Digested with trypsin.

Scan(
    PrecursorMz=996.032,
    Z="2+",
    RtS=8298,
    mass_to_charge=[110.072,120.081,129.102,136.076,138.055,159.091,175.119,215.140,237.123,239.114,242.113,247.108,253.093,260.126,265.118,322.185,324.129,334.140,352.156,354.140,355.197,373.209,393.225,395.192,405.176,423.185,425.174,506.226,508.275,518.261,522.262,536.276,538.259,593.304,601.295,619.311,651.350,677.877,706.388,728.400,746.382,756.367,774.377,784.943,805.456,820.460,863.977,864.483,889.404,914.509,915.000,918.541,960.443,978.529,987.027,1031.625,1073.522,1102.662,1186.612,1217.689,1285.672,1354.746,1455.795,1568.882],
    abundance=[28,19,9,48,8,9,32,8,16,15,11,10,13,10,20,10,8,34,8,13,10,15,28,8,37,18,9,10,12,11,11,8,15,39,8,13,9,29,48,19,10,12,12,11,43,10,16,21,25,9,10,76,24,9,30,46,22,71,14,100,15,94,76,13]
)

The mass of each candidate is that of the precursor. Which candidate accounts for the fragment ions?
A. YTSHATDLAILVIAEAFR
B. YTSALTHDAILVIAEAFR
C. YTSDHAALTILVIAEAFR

B, which is YTSALTHDAILVIAEAFR. Matching b and y ions: 20 for A, 29 for B and 18 for C.

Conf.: very strong
Matched peaks: 175.119 -> y(1), 322.185 -> y(2), 393.225 -> y(3), 522.262 -> y(4), 593.304 -> y(5), 706.388 -> y(6), 805.456 -> y(7), 918.541 -> y(8), 1031.625 -> y(9), 1102.662 -> y(10), 1217.689 -> y(11), 1354.746 -> y(12), 677.877 -> y(12) 2+, 1455.795 -> y(13), 728.400 -> y(13) 2+, 1568.882 -> y(14), 784.943 -> y(14) 2+, 820.460 -> y(15) 2+, 863.977 -> y(16) 2+, 914.509 -> y(17) 2+, 265.118 -> b(2), 423.185 -> b(4), 536.276 -> b(5), 774.377 -> b(7), 889.404 -> b(8), 960.443 -> b(9), 1073.522 -> b(10), 1186.612 -> b(11), 1285.672 -> b(12), 247.108 -> b(2)-H2O, 334.140 -> b(3)-H2O, 405.176 -> b(4)-H2O, 518.261 -> b(5)-H2O, 619.311 -> b(6)-H2O, 756.367 -> b(7)-H2O, 237.123 -> a(2), 395.192 -> a(4), 508.275 -> a(5), 746.382 -> a(7), 987.027 -> p-H2O 2+, 215.140 -> int. LT, 239.114 -> int. TH, 242.113 -> int. TSA-H2O, 253.093 -> int. HD, 260.126 -> int. TSA, 324.129 -> int. HDA, 354.140 -> int. THD, 373.209 -> int. TSAL, 425.174 -> int. THDA, 110.072 -> H immonium, 120.081 -> F immonium, 136.076 -> Y immonium, 864.483 -> y(16) 2+ isotope